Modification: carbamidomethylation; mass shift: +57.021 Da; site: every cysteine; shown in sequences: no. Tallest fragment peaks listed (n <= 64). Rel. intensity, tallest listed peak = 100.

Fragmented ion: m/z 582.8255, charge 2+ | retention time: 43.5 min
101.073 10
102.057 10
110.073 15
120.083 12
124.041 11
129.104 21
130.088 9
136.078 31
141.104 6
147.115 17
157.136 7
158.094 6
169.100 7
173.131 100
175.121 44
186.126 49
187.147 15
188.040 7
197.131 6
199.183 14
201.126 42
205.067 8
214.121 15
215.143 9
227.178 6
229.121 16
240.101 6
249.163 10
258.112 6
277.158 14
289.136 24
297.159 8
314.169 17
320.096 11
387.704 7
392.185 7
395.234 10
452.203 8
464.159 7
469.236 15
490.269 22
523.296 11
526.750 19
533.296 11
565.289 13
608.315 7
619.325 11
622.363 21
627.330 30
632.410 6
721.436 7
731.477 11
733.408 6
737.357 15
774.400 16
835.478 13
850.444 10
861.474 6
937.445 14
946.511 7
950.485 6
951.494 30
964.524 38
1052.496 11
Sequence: TVENVVQTFK [secure]
Molecular formula: C52H85N13O17
Source protein: Transketolase (tkt, A0AAW9JZU0)
Location: 652-661
Termini: one end was not made by the enzyme
Residues the ladder does not order: T1-V2, T8-F9
Fragment ions: imm. Q = 101.073, imm. E = 102.057, imm. F = 120.083, y1-H2O+ = 129.104, y1-NH3+ = 130.088, y1+ = 147.115, a2+ = 173.131, b2+ = 201.126, y2-NH3+ = 277.158, y3+ = 395.234, y4+ = 523.296, y5+ = 622.363, y6+ = 721.436, y7+ = 835.478, y8-H2O+ = 946.511, y8+ = 964.524

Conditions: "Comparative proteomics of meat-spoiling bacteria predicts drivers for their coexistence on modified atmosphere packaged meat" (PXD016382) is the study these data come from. Proteins were digested with trypsin. MS2 spectra: HCD, acquired on Q Exactive HF-X.